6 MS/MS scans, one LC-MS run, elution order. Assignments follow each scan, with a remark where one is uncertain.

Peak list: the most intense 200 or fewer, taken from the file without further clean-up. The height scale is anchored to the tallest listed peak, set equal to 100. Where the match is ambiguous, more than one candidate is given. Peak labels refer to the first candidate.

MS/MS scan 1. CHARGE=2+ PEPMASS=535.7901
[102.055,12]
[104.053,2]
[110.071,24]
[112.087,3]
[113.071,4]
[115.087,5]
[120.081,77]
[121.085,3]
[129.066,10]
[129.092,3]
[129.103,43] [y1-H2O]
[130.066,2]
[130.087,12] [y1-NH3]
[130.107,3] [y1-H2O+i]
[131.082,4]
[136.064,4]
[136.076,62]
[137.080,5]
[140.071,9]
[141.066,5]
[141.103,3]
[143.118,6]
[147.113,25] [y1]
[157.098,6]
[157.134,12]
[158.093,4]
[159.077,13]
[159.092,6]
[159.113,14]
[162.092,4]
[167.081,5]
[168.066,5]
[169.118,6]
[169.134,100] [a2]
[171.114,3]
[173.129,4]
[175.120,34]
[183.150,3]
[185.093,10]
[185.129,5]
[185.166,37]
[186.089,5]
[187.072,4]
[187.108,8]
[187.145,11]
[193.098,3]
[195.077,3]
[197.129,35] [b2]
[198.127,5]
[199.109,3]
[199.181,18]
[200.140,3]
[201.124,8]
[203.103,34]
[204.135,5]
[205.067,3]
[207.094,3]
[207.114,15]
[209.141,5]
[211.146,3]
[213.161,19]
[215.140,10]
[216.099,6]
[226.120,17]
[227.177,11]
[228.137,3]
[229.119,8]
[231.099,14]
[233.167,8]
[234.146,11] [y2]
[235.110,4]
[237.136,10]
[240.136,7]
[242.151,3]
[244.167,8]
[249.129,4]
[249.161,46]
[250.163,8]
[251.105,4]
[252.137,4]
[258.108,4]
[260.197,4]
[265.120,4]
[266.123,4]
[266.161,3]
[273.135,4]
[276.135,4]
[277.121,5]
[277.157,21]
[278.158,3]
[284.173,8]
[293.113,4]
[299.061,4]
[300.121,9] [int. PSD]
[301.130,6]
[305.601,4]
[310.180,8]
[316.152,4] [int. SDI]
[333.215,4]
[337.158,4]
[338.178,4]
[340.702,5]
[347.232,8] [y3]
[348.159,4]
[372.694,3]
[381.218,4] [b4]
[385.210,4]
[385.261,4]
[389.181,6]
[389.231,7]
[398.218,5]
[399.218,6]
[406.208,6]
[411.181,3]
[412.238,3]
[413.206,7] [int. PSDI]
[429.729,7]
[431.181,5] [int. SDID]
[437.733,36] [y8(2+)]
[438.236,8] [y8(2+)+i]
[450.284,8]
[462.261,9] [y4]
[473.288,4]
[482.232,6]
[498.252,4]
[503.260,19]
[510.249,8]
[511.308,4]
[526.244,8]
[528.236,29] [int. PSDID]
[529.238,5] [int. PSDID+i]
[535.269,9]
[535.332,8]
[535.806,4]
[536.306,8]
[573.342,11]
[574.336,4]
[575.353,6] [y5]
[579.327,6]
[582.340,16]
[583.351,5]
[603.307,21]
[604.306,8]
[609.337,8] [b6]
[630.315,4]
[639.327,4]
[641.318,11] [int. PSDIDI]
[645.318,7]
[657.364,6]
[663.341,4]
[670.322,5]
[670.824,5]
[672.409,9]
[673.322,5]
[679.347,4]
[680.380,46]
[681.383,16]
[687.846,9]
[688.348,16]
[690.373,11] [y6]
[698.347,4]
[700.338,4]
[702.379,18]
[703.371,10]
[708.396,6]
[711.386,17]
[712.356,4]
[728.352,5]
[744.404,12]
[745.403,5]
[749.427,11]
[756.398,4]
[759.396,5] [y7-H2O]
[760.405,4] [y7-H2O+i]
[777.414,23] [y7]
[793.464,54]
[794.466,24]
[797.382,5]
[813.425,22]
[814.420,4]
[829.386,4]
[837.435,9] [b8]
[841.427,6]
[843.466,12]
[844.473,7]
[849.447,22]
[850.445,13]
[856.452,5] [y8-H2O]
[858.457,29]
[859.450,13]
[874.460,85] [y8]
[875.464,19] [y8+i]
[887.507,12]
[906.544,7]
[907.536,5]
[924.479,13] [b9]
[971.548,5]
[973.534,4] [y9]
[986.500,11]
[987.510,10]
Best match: PVPSDIDISK
Match probability: 99%
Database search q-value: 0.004

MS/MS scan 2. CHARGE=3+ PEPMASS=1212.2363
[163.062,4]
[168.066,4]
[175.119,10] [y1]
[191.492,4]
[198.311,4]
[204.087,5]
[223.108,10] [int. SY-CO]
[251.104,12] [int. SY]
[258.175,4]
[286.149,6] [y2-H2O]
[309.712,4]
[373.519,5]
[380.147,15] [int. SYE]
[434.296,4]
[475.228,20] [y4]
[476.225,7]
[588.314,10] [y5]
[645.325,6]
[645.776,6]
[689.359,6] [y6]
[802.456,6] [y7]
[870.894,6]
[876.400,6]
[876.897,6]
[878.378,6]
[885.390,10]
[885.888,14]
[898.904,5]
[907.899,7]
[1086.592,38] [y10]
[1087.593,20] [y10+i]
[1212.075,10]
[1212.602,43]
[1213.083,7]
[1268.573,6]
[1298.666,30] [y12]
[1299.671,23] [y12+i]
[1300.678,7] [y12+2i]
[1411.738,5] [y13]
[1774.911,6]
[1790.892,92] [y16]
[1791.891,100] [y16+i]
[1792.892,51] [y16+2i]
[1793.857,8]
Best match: DFEQEM(+15.99)STAASSSSLEKSYELPDGQVITIGNER
Match probability: 90%
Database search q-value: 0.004; Specificity: one end was not made by the enzyme

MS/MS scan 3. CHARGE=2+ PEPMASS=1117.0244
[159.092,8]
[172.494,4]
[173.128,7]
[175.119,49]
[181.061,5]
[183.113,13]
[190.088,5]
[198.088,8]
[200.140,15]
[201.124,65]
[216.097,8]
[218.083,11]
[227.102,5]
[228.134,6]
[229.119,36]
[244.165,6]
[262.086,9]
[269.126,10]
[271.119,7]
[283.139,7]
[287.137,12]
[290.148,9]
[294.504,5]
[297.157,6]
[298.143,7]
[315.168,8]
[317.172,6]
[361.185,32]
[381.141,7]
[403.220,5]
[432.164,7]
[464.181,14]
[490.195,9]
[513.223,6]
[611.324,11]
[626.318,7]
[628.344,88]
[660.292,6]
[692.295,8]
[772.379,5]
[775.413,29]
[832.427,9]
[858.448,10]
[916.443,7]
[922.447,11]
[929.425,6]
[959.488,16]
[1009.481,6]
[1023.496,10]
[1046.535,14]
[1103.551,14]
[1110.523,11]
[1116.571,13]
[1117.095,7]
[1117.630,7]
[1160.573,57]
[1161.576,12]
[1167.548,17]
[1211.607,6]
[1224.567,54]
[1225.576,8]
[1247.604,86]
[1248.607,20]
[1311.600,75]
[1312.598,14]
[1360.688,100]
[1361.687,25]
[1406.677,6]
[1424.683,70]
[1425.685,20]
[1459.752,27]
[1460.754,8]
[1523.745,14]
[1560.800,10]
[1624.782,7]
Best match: unidentified

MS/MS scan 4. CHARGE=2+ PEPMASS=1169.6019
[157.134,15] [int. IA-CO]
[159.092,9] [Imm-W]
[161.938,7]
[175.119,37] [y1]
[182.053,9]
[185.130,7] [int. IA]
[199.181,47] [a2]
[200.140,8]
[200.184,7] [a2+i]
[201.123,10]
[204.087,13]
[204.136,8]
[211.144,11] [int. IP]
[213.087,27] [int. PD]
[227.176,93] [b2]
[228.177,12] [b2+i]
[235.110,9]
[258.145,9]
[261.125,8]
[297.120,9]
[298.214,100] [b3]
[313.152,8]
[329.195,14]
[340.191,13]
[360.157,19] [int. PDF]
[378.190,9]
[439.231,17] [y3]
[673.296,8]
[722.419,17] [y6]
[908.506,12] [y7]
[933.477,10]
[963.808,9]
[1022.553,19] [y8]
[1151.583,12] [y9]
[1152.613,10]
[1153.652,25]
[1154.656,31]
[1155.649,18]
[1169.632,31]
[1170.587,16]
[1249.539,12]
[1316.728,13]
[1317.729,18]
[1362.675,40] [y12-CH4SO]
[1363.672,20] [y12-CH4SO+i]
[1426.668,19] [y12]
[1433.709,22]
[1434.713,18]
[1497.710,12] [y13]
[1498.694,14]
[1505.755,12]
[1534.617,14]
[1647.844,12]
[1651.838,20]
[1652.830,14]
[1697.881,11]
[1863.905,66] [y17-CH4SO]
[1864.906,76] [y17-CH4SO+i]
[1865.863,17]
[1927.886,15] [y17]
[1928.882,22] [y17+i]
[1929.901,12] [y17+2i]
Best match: LIAIPDFAAGAM(+15.99)ENWGLITYR
Match probability: 99%
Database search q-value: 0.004; Specificity: one end was not made by the enzyme

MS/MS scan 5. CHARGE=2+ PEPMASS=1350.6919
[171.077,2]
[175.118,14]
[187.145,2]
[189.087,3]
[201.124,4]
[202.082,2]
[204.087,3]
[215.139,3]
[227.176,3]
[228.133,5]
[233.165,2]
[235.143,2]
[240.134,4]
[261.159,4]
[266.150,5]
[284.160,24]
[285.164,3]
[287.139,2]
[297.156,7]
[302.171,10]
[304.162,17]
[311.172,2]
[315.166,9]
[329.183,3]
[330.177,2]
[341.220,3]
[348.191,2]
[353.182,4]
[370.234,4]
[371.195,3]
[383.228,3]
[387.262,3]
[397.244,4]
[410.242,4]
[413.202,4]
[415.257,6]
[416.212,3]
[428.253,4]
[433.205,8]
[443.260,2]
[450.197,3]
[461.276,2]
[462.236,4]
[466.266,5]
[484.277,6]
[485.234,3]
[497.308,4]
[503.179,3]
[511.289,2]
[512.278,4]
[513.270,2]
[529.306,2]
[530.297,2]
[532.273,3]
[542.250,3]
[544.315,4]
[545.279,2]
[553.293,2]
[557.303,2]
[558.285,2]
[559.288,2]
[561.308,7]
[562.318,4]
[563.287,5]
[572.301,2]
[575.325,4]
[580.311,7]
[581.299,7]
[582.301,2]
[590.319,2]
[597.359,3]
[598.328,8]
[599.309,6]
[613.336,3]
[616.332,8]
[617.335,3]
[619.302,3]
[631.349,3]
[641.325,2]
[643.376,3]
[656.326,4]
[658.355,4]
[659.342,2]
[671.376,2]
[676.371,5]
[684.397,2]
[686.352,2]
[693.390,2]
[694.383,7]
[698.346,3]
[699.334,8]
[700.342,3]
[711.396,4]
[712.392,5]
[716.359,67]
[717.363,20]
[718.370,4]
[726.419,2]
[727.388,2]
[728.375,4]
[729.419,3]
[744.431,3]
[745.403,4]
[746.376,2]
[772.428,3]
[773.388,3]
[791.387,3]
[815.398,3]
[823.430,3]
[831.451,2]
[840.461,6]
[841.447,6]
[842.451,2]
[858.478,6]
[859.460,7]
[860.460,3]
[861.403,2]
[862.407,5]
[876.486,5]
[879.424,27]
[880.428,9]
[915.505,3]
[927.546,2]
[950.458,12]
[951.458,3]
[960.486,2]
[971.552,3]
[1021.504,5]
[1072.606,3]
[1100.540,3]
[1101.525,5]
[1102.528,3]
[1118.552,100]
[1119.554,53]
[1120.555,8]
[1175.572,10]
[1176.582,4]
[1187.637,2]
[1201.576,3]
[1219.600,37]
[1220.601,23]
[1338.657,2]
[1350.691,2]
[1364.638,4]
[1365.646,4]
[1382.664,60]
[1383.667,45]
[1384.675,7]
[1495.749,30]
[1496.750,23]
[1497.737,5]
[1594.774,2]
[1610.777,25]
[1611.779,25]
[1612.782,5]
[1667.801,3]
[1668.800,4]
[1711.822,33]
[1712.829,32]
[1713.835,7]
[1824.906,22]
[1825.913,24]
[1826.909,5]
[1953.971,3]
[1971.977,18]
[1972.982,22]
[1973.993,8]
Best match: unidentified

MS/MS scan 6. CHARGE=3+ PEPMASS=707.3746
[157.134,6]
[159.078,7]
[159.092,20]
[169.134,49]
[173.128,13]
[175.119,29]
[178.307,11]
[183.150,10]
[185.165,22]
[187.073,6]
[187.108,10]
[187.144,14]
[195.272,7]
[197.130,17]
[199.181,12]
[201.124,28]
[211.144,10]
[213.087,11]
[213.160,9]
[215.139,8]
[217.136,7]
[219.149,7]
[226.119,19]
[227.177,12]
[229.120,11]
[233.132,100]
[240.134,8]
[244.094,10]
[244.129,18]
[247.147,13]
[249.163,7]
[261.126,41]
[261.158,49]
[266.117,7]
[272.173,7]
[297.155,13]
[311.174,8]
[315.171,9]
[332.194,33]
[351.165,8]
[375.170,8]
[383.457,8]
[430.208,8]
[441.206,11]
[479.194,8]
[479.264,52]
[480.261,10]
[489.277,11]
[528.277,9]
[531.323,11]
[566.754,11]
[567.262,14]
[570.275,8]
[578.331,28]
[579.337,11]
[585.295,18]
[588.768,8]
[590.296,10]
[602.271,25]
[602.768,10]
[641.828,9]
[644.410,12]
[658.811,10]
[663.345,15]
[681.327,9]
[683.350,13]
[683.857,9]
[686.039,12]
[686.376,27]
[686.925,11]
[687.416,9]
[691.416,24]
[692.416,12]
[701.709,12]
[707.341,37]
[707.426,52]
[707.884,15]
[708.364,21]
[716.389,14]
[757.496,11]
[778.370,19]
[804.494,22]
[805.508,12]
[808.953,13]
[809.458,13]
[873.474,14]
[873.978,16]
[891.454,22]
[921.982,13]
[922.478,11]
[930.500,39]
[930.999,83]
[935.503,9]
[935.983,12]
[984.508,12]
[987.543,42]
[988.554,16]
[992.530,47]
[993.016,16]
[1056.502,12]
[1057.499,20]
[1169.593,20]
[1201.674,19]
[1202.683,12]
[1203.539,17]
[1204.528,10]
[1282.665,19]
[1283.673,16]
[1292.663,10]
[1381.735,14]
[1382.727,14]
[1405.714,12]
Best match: no reliable match

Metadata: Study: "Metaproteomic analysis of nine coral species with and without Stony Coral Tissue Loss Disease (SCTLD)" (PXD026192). Sample details: organism: Pseudodiploria strigosa; material: coral nubbin (tissue with skeleton). The digestion used trypsin. The mass spectrometer was Orbitrap Fusion Lumos.